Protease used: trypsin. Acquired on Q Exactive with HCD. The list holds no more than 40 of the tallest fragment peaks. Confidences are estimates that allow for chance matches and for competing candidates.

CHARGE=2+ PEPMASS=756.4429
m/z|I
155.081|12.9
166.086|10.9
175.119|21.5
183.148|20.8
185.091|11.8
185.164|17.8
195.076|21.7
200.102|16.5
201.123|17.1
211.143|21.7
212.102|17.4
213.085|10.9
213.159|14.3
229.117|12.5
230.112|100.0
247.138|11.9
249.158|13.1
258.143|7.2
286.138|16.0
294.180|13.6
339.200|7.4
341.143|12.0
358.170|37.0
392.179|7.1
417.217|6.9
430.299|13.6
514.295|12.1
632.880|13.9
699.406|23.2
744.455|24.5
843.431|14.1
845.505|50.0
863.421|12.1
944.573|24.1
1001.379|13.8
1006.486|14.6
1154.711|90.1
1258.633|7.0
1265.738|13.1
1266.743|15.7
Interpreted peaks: 430.299 y4, 744.455 y8, 845.505 y9 +T, 944.573 y10 +V, 1154.711 y12 +PI, 230.112 b2 +TQ, 358.170 b3 +Q, 1265.738 y13-NH3, 632.880 y13-H2O^2, 212.102 b2-H2O, 213.085 b2-NH3, 341.143 b3-NH3, 183.148 internal PI-CO, 185.164 internal IV-CO, 201.123 internal VT, 211.143 internal PI, 213.159 internal IV, 258.143 internal VTG, 339.200 internal QPI, 1266.743 y13-NH3+i
Proposed sequence: TQQPIVTGTGVLGIK, 0.90
PTMs: none | Elemental formula: C67H118N18O21 | Mass error: -0.4 ppm | Bond coverage: 6 of 14 | Measured neutral mass: 1510.871 Da | Stretches of unproven order: T1-Q2, P4-I5, G8-V11, L12-K15